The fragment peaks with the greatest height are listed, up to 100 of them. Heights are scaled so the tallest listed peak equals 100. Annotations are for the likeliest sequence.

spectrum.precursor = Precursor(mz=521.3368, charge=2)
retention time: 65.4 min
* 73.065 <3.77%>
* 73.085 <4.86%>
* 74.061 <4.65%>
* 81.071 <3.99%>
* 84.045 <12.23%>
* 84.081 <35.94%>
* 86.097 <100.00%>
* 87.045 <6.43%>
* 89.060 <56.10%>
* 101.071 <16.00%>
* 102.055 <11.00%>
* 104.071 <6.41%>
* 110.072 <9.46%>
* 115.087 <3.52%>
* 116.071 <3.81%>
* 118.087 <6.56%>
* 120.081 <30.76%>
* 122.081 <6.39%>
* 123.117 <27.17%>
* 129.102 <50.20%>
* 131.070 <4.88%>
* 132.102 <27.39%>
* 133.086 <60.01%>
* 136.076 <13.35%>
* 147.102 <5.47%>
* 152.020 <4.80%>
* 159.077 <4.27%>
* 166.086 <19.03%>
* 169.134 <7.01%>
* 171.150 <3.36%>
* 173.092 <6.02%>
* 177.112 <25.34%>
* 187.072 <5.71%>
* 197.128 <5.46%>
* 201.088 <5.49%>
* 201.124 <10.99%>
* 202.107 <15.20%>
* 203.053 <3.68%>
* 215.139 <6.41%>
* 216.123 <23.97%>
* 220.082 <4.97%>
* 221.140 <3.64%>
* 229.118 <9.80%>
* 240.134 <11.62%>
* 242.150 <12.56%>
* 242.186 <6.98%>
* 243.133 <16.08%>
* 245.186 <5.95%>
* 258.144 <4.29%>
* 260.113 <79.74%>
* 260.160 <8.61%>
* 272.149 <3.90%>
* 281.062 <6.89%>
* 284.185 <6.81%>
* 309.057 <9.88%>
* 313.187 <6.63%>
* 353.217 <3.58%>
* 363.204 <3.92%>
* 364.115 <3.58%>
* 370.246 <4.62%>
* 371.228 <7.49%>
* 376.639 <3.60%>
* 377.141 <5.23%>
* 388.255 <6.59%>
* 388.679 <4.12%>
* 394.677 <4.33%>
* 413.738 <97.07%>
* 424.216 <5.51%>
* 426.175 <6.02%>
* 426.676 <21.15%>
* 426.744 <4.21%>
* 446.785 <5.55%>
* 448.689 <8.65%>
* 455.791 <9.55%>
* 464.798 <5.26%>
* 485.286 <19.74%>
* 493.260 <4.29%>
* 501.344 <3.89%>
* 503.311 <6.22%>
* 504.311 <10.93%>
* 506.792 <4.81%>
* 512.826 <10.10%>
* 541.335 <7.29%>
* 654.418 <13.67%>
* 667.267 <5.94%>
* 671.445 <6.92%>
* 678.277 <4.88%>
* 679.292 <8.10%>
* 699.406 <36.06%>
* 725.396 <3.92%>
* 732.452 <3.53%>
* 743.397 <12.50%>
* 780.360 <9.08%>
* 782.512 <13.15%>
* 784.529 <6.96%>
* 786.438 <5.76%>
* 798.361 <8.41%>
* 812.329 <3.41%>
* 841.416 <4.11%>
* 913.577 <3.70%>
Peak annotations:
y1 +L: 132.102
y2 +Q: 260.160
y3 +K: 388.255
y4 +L: 501.344
y6 +GL: 671.445
y7 +I: 784.529
y8 +E: 913.577
b2 +KE: 258.144
b3 +I: 371.228
b5 +GL: 541.335
b6 +L: 654.418
b7 +K: 782.512
b8++ +Q: 455.791
y2-H2O: 242.150
y2-NH3: 243.133
y3-H2O: 370.246
b2-H2O: 240.134
b3-H2O: 353.217
b8-H2O++: 446.785
parent-NH3++: 512.826
Imm-E-H2O: 84.045
Imm-K-NH3: 84.081
Imm-L/I: 86.097
Imm-Q: 101.071
Imm-E: 102.055
Possible peptides:
1) KEIGLLKQL: confident, 99%
Modifications: none
Calculated mass: 1040.6594 Da
Precursor mass error: -0.3 ppm
Precursor neutral mass: 1040.659 Da
Order not shown by the fragments: G4-L5

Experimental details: Taxon: Homo sapiens. Sample conditions: strain: HMy2.C1R transfected with HLA-B*40:02; material: B lymphoblastoid cells; extract: HLA class I-bound peptides (W6/32 immunoaffinity, acid elution). No enzymatic digestion preceded the measurement of these peptides. Instrument and fragmentation method: Q Exactive, HCD.